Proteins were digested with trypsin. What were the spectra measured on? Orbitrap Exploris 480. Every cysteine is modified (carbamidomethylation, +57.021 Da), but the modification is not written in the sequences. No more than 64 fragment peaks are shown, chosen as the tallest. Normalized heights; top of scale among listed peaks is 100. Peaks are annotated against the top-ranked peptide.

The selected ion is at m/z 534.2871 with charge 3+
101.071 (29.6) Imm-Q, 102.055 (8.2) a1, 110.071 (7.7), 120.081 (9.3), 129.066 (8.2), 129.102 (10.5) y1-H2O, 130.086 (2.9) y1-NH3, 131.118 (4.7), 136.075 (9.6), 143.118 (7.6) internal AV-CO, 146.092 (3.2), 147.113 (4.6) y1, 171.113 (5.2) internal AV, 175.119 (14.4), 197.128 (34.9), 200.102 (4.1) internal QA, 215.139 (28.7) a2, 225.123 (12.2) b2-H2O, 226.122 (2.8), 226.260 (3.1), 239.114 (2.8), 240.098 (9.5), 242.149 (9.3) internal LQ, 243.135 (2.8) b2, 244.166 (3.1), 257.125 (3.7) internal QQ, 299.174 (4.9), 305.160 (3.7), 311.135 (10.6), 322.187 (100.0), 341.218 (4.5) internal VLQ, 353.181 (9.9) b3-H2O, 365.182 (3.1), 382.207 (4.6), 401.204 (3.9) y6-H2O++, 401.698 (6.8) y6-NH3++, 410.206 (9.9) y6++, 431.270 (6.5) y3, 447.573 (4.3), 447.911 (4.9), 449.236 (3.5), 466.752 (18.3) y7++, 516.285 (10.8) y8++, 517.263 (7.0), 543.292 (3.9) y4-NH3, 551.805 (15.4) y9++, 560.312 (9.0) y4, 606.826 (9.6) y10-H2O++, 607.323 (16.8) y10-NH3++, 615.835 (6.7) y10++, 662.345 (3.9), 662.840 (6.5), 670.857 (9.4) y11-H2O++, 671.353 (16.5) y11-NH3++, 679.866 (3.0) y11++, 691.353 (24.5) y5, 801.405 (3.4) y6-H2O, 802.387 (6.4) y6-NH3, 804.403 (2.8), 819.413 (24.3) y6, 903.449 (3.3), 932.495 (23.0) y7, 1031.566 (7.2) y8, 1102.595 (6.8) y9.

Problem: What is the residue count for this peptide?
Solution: 13 residues.

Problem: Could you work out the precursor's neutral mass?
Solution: From (m/z − 1.00728) × 3 we get 1599.839 Da.

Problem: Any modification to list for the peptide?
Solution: Negative.

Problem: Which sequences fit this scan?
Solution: ELQQAVLQMEQRK (confident)

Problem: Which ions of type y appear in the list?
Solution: y1, y3, y4, y5, y6, y7, y8, y9, y10 and y11.